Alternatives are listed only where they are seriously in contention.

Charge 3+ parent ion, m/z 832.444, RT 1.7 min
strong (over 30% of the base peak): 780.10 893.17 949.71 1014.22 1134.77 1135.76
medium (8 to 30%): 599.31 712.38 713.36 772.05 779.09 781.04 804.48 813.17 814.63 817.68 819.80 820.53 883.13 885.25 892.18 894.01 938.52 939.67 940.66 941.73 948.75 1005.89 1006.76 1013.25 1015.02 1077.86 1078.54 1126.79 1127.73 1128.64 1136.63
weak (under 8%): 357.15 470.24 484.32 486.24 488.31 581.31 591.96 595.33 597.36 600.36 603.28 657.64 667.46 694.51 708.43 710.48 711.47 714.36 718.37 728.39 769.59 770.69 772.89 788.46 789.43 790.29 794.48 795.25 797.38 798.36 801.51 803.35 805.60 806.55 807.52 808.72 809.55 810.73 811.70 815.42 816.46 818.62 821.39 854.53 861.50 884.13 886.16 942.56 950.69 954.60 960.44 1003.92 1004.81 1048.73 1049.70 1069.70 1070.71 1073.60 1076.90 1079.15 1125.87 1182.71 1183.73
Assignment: unassigned
Precursor neutral mass: 2494.310 Da

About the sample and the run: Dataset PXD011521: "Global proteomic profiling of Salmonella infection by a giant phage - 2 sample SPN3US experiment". Proteins were cut into peptides with trypsin. Instrument used: LTQ Orbitrap Velos. The fragment scans are low resolution (about ±0.5 m/z).